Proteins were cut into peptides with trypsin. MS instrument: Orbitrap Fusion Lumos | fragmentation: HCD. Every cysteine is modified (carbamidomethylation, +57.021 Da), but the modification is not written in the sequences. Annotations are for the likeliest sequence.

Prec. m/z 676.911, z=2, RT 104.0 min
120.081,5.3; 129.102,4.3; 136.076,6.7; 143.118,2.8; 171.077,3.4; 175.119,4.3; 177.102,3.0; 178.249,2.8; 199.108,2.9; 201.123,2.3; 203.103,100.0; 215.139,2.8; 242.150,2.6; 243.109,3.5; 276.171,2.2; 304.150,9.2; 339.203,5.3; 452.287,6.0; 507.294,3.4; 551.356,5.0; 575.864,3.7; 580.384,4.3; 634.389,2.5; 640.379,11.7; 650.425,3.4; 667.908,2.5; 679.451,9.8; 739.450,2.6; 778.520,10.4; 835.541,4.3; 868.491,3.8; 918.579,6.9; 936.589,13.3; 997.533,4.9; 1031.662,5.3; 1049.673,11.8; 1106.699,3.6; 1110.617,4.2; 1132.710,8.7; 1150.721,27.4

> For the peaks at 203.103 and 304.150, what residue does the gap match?
They sit 101.047 apart, and that matches threonine (T) (residue mass 101.048).

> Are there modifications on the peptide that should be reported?
No, none.

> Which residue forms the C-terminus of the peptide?
Serine (S)

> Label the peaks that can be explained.
199.108 internal TP
203.103 y2
215.139 internal TL
242.150 internal LQ
304.150 y3
339.203 internal PLQ
452.287 internal PLQL
551.356 internal PLQLV
575.864 b11^2
580.384 b5
650.425 internal PLQLVV
667.908 parent-H2O^2
679.451 b6
778.520 b7
835.541 b8
918.579 b9-H2O
936.589 b9
1031.662 b10-H2O
1049.673 b10
1132.710 b11-H2O
1150.721 b11

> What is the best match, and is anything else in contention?
KPLQLVVGTLTPS
Match probability: 99%